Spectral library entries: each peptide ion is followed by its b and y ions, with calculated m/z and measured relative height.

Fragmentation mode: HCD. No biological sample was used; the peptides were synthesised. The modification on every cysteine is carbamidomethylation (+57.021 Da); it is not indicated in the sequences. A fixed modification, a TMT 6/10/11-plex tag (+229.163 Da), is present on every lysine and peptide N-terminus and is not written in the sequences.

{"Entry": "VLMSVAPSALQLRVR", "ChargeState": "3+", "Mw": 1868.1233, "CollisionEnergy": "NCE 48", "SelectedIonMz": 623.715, "mzs": [175.119, 272.190, 274.187, 329.239, 336.219, 392.761, 428.280, 430.288, 442.323, 471.796, 520.322, 543.373, 555.841, 573.363, 648.891, 660.395, 671.431, 759.464, 830.501, 855.552, 927.553, 942.584, 1039.637, 1110.674], "intensities": [47, 1, 12, 93, 1, 1, 3, 4, 100, 3, 15, 4, 5, 75, 1, 92, 4, 19, 12, 3, 1, 4, 8, 3], "ion": ["y1", "y4(2+)", "y2", "b1", "y5(2+)", "y6(2+)", "y7(2+)", "y3", "b2", "y8(2+)", "y9(2+)", "y4", "y10(2+)", "b3", "y12(2+)", "b4", "y5", "b5", "b6", "y7", "b7", "y8", "y9", "y10"]}

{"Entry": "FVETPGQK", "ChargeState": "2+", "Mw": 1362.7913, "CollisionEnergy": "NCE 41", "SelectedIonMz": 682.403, "mzs": [376.276, 377.239, 476.307, 561.356, 605.350, 658.409, 706.397, 759.456, 888.499, 987.567, 988.530], "intensities": [40, 66, 34, 11, 69, 100, 35, 22, 12, 15, 3], "ion": ["y1", "b1", "b2", "y3", "b3", "y4", "b4", "y5", "y6", "y7", "b7"]}

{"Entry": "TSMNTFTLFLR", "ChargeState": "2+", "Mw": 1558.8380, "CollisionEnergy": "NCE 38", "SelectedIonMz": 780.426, "mzs": [175.119, 288.203, 331.218, 418.250, 435.271, 548.355, 549.290, 649.403, 663.333, 764.381, 796.472, 897.519, 911.449, 1011.562, 1012.497, 1125.581, 1142.603, 1229.635, 1272.650, 1385.734], "intensities": [100, 16, 32, 52, 10, 12, 17, 8, 39, 53, 11, 15, 27, 21, 51, 27, 16, 35, 16, 14], "ion": ["y1", "y2", "b1", "b2", "y3", "y4", "b3", "y5", "b4", "b5", "y6", "y7", "b6", "y8", "b7", "b8", "y9", "y10", "b9", "b10"]}

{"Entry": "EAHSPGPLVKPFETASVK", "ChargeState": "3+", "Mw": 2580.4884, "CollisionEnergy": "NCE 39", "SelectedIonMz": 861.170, "mzs": [284.158, 327.674, 359.213, 376.276, 404.711, 430.250, 453.238, 475.344, 509.780, 562.376, 567.309, 633.413, 654.341, 732.945, 734.461, 737.943, 751.394, 782.479, 808.415, 860.003, 863.504, 887.548, 916.058, 924.525, 964.585, 975.048, 1008.101, 1010.572, 1018.552, 1054.083, 1076.630, 1107.625, 1112.149, 1117.620, 1464.883, 1474.878, 1774.088], "intensities": [3, 8, 71, 68, 15, 83, 4, 19, 9, 35, 86, 25, 100, 29, 30, 53, 3, 7, 14, 4, 16, 12, 9, 7, 50, 3, 13, 12, 9, 3, 5, 89, 4, 12, 8, 3, 3], "ion": ["b3(2+)", "b4(2+)", "b1", "y1", "b6(2+)", "b2", "b7(2+)", "y2", "b8(2+)", "y3", "b3", "y4", "b4", "y9(2+)", "y5", "b10(2+)", "b5", "y10(2+)", "b6", "b12(2+)", "y6", "y12(2+)", "y13(2+)", "b13(2+)", "y14(2+)", "b14(2+)", "y15(2+)", "y7", "b8", "b16(2+)", "y16(2+)", "y8", "y17(2+)", "b9", "y9", "b10", "y12"]}

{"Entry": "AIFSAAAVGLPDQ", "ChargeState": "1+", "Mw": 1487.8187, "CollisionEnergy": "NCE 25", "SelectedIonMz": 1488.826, "mzs": [301.207, 359.156, 414.291, 472.240, 561.360, 628.330, 648.392, 699.367, 719.429, 790.466, 861.503, 960.572, 1017.593, 1130.677, 1342.757], "intensities": [2, 7, 5, 1, 6, 2, 6, 2, 12, 25, 46, 80, 46, 100, 10], "ion": ["b1", "y3", "b2", "y4", "b3", "y6", "b4", "y7", "b5", "b6", "b7", "b8", "b9", "b10", "b12"]}